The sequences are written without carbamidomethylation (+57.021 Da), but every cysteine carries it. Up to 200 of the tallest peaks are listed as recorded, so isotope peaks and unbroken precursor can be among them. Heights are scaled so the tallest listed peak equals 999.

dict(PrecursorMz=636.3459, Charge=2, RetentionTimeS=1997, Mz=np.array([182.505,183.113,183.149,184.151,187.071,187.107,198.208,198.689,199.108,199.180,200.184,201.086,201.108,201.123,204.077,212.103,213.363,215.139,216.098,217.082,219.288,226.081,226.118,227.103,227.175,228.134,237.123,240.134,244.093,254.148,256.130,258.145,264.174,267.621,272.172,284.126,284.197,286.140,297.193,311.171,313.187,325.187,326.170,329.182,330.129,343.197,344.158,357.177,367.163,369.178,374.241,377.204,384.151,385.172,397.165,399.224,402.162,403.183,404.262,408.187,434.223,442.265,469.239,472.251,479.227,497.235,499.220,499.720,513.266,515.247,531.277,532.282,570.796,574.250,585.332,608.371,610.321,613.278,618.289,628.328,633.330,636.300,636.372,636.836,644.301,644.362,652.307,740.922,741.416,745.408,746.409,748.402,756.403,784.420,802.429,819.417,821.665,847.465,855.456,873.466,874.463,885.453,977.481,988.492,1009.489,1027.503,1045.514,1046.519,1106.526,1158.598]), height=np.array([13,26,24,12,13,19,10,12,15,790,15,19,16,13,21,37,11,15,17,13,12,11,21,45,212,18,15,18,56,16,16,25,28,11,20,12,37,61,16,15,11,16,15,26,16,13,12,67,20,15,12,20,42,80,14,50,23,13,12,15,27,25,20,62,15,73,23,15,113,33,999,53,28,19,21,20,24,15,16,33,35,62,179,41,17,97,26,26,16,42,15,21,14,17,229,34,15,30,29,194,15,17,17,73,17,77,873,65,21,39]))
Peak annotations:
- 377.204: y(3) +TEK
- 434.223: y(4) +G
- 531.277: y(5) +P
- 644.362: y(6) +I
- 745.408: y(7) +T
- 802.429: y(8) +G
- 873.466: y(9) +A
- 988.492: y(10) +D
- 1045.514: y(11) +G
- 1158.598: y(12) +I
- 227.175: b(2) +LI
- 284.197: b(3) +G
- 399.224: b(4) +D
- 628.328: b(7) +AGT
- 258.145: y(2)-H2O
- 513.266: y(5)-H2O
- 784.420: y(8)-H2O
- 855.456: y(9)-H2O
- 1027.503: y(11)-H2O
- 570.796: y(12)-H2O++
- 610.321: b(7)-H2O
- 199.180: a(2)
- 187.071: DA internal
- 215.139: TI internal
- 244.093: GDA internal
- 256.130: PGT internal
- 286.140: IGD internal
- 343.197: AGTI internal
- 357.177: IGDA internal
- 385.172: PGTE internal
- 200.184: a(2) iso1
- 532.282: y(5) iso1
- 746.409: y(7) iso1
- 874.463: y(9) iso1
- 1046.519: y(11) iso1
Hits:
1. LIGDAGTIPGTEK (confidence 99%)
Modifications: none
Theoretical neutral mass: 1270.6769 Da
Intensity explained: 72%
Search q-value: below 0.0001
Source protein: Large ribosomal subunit protein bL27m (CTHT_0050500, G0SD22)
Location: 346-358
Organism: Chaetomium thermophilum

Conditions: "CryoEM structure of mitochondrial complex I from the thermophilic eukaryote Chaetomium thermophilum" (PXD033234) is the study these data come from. The analysed material came from Thermochaetoides thermophila. Sample conditions: material: purified mitochondrial complex I. Cleaved with trypsin. Instrument: Orbitrap Fusion Lumos; fragmentation: HCD.